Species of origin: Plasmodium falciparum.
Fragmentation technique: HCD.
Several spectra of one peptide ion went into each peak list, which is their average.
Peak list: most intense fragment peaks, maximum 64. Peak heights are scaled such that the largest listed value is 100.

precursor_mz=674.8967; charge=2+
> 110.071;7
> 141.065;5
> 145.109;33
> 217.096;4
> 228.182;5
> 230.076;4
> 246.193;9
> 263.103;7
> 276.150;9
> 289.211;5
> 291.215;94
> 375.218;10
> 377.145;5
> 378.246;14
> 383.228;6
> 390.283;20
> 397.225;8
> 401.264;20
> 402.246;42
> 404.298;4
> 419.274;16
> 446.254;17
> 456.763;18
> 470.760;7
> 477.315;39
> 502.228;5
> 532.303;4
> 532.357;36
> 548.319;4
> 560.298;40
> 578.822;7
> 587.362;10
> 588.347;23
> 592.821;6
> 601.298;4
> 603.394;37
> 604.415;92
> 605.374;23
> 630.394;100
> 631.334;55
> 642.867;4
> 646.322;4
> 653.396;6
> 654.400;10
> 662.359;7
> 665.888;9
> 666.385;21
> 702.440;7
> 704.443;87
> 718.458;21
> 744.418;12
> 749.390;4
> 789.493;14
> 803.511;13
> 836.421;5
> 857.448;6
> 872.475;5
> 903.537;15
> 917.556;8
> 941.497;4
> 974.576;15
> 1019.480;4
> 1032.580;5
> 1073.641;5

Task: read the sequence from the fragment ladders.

The precursor, m/z 674.8967 with charge state 2+, has neutral mass 1347.779 Da.

y series from the C-terminal end, starting value H2O + H+ (19.018):
y1 291.215: +272.197 = K(+144.10)
y2 390.283: +99.068 = V
y3 477.315: +87.032 = S
y4 605.374: +128.059 = Q
y5 718.458: +113.084 = L/I
y6 789.493: +71.035 = A
y7 903.537: +114.044 = N
y8 974.576: +71.039 = A
y9 1073.641: +99.065 = V
Going from the last y ion to the whole peptide (MH+): 275.15 = M with the terminal +144.10

b-ion series, N-terminus onward, starting at 1.007 (a proton):
b1 276.150: +275.143 = M with the terminal +144.10
b2 375.218: +99.068 = V
b3 446.254: +71.036 = A
b4 560.298: +114.044 = N
b5 631.334: +71.036 = A
b6 744.418: +113.084 = L/I
b7 872.475: +128.057 = Q
Subtract the last b ion from the whole peptide (MH+, less water): 458.30 = a stretch of undetermined residues

With a calculated mass of 1347.779 Da, (itraq4)-MVANAIQSVK(itraq4) is the matched peptide. The steps do not tell L from I, so the letters chosen there are not shown by the ladders.

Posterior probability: 99%
Marked peaks: 291.215 [y1], 390.283 [y2], 477.315 [y3], 605.374 [y4], 718.458 [y5], 789.493 [y6], 903.537 [y7], 974.576 [y8], 1073.641 [y9], 276.150 [b1], 375.218 [b2], 446.254 [b3], 560.298 [b4], 631.334 [b5], 744.418 [b6], 872.475 [b7], 587.362 [y4-H2O], 588.347 [y4-NH3], 941.497 [b8-H2O], 532.303 [a4], 665.888 [precursor-H2O++], 666.385 [precursor-NH3++], 145.109 [intact tag]